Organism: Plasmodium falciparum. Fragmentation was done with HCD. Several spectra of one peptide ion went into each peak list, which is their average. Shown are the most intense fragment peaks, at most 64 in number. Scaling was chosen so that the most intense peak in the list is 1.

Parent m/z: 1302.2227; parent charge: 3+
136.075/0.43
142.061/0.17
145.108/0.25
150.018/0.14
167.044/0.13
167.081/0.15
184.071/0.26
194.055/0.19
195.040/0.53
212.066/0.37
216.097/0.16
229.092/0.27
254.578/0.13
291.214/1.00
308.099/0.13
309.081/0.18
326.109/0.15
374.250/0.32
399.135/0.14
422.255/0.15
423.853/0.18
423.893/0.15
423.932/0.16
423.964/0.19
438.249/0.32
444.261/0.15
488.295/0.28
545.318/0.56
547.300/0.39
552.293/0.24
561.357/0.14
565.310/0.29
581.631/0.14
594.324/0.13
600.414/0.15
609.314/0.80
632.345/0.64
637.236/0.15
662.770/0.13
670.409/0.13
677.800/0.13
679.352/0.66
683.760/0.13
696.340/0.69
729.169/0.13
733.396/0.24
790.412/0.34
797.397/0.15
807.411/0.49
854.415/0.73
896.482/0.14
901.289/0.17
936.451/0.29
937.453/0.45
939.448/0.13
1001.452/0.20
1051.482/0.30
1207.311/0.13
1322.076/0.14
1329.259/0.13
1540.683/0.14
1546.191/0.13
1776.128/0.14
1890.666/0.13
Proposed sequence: [+144.1021]-LYGSNQEDETSTNNNMNNNYVNNEM[+15.9949]GTSGNM[+15.9949]K[+144.1021] (probable)
Modifications: an iTRAQ 4-plex tag on the N-terminus, oxidation on M25, oxidation on M31 and an iTRAQ 4-plex tag on K32
Calculated mass: 3903.6462 Da
Explained intensity: 62%
Peak annotations:
y(1)+: 291.214
y(2)+: 438.249
y(3)+: 552.293
y(4)+: 609.314
y(5)+: 696.340
y(6)+: 797.397
y(7)+: 854.415
y(8)+: 1001.452
b(4)+: 565.310
b(5)+: 679.352
b(6)+: 807.411
b(7)+: 936.451
b(8)+: 1051.482
y(2)-CH4SO+: 374.250
y(3)-CH4SO+: 488.295
y(4)-CH4SO+: 545.318
y(5)-CH4SO+: 632.345
y(6)-CH4SO+: 733.396
y(7)-CH4SO+: 790.412
y(8)-CH4SO+: 937.453
b(4)-H2O+: 547.300
internal-TN: 216.097
internal-NN: 229.092
imm Y: 136.075
whole tag: 145.108